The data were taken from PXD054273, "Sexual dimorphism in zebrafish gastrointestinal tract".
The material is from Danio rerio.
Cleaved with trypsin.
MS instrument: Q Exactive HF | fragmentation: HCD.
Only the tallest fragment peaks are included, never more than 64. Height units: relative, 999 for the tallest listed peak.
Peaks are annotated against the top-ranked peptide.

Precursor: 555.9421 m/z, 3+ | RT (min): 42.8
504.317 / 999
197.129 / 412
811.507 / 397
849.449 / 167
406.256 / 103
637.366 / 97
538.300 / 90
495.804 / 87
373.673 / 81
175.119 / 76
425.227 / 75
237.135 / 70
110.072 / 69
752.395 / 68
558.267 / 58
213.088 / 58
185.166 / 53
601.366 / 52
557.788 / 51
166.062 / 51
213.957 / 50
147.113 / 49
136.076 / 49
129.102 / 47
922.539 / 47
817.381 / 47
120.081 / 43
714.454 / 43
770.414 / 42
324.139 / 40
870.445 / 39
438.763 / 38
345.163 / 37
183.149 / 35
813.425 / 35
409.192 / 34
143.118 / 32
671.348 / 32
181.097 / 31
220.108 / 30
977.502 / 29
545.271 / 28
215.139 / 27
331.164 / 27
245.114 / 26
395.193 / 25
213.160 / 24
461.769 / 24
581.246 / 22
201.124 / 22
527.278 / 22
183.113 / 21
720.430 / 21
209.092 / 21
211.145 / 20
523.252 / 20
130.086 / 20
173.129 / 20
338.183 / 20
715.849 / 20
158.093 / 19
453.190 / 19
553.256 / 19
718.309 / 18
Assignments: 110.072 [imm(H)], 136.076 [imm(Y)], 158.093 [y1-NH3], 175.119 [y1], 237.135 [b2], 338.183 [y2], 345.163 [b5++], 373.673 [b6++], 409.192 [b7++], 425.227 [y7++], 453.190 [int(HWE)], 538.300 [y4], 557.788 [y10++], 637.366 [y5], 752.395 [y6], 817.381 [b7], 849.449 [y7], 977.502 [y9]
Proposed sequence: VHWEHGAPDVSLYR [99%]
Modifications: none
Explained intensity: 25%
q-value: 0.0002
Protein match: Collagen alpha-1(XII) chain (col12a1a, A0AB32TBL0)
Organism: Danio rerio
Residues the ladder does not order: V1-H2, W3-E4, S11-L12